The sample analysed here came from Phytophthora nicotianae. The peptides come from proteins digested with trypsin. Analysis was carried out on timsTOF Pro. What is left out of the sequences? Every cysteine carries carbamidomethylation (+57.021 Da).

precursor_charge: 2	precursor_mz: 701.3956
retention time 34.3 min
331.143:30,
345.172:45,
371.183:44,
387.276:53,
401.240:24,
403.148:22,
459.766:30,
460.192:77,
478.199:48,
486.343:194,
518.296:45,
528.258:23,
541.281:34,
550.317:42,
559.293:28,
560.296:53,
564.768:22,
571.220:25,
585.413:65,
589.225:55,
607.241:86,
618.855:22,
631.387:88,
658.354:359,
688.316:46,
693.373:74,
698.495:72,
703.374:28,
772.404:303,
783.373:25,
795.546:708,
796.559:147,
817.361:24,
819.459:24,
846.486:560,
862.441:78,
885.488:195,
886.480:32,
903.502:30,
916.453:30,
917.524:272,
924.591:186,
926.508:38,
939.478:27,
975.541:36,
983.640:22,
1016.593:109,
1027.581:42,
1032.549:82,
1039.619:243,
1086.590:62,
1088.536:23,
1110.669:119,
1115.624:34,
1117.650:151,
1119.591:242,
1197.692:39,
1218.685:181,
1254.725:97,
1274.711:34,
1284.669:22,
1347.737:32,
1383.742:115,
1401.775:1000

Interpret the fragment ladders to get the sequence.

Charge 2+ and m/z 701.3956 put the neutral mass of the precursor at 1400.777 Da.

y ions in order from the C-terminus, measured from water plus a proton (19.018):
y? 387.276: +368.258 = an unread stretch
y? 486.343: +99.067 = V
y? 585.413: +99.070 = V
y? 698.495: +113.082 = L/I
y? 795.546: +97.051 = P
y? 924.591: +129.045 = E
y? 1039.619: +115.028 = D
y? 1110.669: +71.050 = A
y? 1197.692: +87.023 = S
y? 1254.725: +57.033 = G
MH+ minus the last y ion: 147.06 = F

With a proton (1.007) as the starting point, the b ladder from the N-terminus reads:
b? 478.199: +477.192 = an unread stretch
b? 607.241: +129.042 = E
b? 817.361: +210.120 = possibly L/I + P

These singly charged ions give only part of the sequence: FGSADEPLVV<gap 368.258>. Mass does not tell L from I, so L stands for either.

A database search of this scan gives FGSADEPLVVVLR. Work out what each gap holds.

- VLR: calculated 368.254, observed 368.258
Peptide mass: 1400.766 Da (calculated).

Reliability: 99%
Identified fragments: {"387.276": "y3", "403.148": "internal SADE", "460.192": "b5-H2O", "478.199": "b5", "486.343": "y4", "585.413": "y5", "589.225": "b6-H2O", "607.241": "b6", "618.855": "y12-H2O²⁺", "698.495": "y6", "795.546": "y7", "817.361": "b8", "916.453": "b9", "924.591": "y8", "1039.619": "y9", "1110.669": "y10", "1197.692": "y11", "1254.725": "y12", "1401.775": "precursor"}